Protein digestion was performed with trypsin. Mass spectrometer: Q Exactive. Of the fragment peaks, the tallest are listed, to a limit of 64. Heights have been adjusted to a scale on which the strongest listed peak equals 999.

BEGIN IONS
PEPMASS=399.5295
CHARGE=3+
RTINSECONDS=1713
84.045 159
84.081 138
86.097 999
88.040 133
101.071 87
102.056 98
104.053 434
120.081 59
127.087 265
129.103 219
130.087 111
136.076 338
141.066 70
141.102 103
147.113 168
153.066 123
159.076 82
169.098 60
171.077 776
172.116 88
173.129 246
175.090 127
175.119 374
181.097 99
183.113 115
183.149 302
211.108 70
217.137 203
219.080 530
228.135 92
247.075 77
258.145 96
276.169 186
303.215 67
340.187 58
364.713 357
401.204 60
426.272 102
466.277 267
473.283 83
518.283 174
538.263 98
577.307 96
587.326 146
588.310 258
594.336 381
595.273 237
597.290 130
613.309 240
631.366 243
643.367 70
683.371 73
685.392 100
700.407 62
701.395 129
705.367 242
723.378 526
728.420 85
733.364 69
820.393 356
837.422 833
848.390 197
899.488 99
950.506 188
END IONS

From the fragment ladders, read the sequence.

Precursor record: m/z 399.5295 | charge 3+ | neutral mass 1195.567 Da.

y series, C-terminal residue first, counted from water plus a proton (19.018):
y1 175.119: +156.101 = R
y2 303.215: +128.096 = K
y3 466.277: +163.062 = Y
y4 594.336: +128.059 = Q
y5 723.378: +129.042 = E
y6 837.422: +114.044 = N
y7 950.506: +113.084 = L/I
End of the y ladder to MH+: 246.07 = maybe D + M; order not shown

The steps fix <246.07>LNEQYKR, where a mass stands for residues that they leave open. Mass does not tell L from I, so L stands for either.

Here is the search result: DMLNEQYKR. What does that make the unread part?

246.07: DM, 246.067 by calculation
Total: 1195.566 Da calculated, 1195.567 Da from the precursor.

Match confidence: confident
Fragment assignments:
  84.045 imm E-18
  84.081 imm K-17
  86.097 imm L/I
  88.040 a1
  101.071 imm Q
  102.056 imm E
  104.053 imm M
  136.076 imm Y
  175.119 y1
  219.080 a2
  228.135 int. LN
  247.075 b2
  303.215 y2
  466.277 y3
  577.307 y4-17
  594.336 y4
  705.367 y5-18
  723.378 y5
  820.393 y6-17
  837.422 y6
  950.506 y7